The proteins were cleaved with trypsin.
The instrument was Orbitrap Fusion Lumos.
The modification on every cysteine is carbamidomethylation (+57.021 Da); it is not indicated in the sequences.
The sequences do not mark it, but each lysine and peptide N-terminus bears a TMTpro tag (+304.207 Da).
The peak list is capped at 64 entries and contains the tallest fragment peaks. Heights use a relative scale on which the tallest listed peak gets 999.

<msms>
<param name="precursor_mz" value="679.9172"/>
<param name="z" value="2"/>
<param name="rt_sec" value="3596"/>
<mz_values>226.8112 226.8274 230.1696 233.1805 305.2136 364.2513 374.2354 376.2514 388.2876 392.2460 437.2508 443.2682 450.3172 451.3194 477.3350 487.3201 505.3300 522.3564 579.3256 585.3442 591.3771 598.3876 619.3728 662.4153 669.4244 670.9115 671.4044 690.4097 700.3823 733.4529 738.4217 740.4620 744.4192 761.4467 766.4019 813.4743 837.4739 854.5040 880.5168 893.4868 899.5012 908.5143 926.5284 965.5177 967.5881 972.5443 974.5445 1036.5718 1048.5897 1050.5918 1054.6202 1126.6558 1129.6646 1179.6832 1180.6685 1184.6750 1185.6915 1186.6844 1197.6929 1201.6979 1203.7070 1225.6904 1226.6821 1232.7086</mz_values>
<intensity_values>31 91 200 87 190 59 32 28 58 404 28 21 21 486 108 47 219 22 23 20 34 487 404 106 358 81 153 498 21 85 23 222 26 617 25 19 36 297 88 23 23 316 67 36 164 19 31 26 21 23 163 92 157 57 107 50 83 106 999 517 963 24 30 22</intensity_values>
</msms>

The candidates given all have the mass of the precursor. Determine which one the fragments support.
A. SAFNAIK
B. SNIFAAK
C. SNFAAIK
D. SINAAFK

D
b and y ions matched: 4 for A, 8 for B, 4 for C and 12 for D.

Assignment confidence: firm
Interpreted peaks:
305.2136 intact tag
364.2513 a1
392.2460 b1
451.3194 y1
477.3350 a2
487.3201 b2-18
505.3300 b2
591.3771 a3
598.3876 y2
619.3728 b3
662.4153 a4
669.4244 y3
670.9115 precursor-18^2
671.4044 precursor-17^2
690.4097 b4
733.4529 a5
740.4620 y4
744.4192 b5-17
761.4467 b5
837.4739 y5-17
854.5040 y5
880.5168 a6
908.5143 b6
967.5881 y6